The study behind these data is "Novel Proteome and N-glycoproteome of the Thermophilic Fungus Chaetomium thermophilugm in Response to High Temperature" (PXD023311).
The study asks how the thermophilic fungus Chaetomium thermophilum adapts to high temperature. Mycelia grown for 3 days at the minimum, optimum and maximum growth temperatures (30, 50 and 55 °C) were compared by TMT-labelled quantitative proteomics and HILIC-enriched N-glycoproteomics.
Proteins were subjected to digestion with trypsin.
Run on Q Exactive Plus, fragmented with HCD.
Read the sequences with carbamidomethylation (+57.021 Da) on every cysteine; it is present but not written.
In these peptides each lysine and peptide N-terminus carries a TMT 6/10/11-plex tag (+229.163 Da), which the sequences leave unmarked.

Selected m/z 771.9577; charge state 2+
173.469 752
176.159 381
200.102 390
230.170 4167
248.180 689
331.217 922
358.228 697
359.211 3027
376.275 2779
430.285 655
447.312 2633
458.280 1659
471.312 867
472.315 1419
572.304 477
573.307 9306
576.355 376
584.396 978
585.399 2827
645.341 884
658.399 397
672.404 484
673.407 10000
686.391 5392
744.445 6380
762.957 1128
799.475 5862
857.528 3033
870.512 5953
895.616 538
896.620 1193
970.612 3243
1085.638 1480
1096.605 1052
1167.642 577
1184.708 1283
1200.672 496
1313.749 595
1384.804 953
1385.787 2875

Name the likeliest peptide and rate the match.
EVDIIAPEAK, very strong, 99%

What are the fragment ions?
y1: 376.275
y2: 447.312
y3: 576.355
y4: 673.407
y5: 744.445
y6: 857.528
y7: 970.612
y8: 1085.638
y9: 1184.708
b1: 359.211
b2: 458.280
b3: 573.307
b4: 686.391
b5: 799.475
b6: 870.512
b8: 1096.605
b9: 1167.642
a1: 331.217
a2: 430.285
a4: 658.399
precursor-H2O²⁺: 762.957
tag ion: 230.170

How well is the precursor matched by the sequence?
A theoretical m/z of 771.9608 puts the error at -4.0 ppm.